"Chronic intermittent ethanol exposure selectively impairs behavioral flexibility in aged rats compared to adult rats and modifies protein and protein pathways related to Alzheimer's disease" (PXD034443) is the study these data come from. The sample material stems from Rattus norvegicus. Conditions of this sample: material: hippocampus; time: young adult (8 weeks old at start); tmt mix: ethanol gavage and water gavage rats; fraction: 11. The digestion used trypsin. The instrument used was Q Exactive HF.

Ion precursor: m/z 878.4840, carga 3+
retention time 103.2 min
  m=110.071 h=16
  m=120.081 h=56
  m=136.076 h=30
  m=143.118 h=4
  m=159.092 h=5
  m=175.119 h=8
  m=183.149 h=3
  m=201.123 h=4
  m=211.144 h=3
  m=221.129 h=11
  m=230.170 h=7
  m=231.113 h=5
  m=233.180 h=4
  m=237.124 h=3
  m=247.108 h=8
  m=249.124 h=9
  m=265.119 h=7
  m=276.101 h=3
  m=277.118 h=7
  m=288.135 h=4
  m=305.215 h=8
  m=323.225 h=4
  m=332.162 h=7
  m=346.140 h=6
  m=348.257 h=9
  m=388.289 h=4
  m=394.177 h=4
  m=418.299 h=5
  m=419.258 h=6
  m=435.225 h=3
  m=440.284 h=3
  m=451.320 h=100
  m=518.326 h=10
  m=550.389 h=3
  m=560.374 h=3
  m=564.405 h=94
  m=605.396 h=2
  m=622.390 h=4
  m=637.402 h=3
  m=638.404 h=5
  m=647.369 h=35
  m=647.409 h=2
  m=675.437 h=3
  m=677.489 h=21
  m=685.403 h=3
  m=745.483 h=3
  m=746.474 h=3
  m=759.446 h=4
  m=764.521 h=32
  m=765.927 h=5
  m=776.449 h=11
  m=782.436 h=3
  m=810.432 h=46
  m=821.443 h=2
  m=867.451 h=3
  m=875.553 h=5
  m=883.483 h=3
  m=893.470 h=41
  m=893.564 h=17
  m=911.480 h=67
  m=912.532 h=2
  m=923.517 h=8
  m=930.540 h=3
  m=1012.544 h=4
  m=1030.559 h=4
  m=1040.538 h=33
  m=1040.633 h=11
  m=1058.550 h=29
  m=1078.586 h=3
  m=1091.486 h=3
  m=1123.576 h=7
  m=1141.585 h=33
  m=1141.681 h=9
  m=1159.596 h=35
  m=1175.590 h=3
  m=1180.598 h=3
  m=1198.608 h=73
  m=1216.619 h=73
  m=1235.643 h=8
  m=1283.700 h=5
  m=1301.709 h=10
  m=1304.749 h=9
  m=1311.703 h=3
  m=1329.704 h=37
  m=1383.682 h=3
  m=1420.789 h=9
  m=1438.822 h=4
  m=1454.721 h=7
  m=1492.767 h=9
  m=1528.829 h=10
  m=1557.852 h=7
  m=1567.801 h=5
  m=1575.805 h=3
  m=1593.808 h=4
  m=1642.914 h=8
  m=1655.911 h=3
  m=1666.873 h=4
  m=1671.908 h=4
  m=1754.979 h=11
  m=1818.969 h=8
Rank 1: [TMTpro]-NVEYTFTGIYTFESLIK[TMTpro]
Probability correct: 99%
Not ruled out: -
Formula: C112[13C]14H191N21[15N]4O35; Calculated monoisotopic mass: 2632.4286 Da; Explained intensity: 78%; Bonds covered: 16 of 16; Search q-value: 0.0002; Precursor neutral mass: 2632.430 Da; Residues whose order the peaks leave open: none
Marked peaks:
451.320 → y1
564.405 → y2
677.489 → y3
764.521 → y4
893.564 → y5
1040.633 → y6
1141.681 → y7
1304.749 → y8
419.258 → b1
518.326 → b2
647.369 → b3
810.432 → b4
911.480 → b5
1058.550 → b6
1159.596 → b7
1216.619 → b8
1329.704 → b9
1492.767 → b10
1593.808 → b11
875.553 → y5-H2O
893.470 → b5-H2O
1040.538 → b6-H2O
1141.585 → b7-H2O
1198.608 → b8-H2O
1311.703 → b9-H2O
1575.805 → b11-H2O
782.436 → a4
883.483 → a5
1030.559 → a6
1301.709 → a9
201.123 → internal-SL
221.129 → internal-TF-CO
231.113 → internal-TF-H2O
237.124 → internal-YT-CO
247.108 → internal-YT-H2O
249.124 → internal-TF
265.119 → internal-YT
277.118 → internal-FE
435.225 → internal-TGIY
120.081 → Imm-F
136.076 → Imm-Y
305.215 → cleaved tag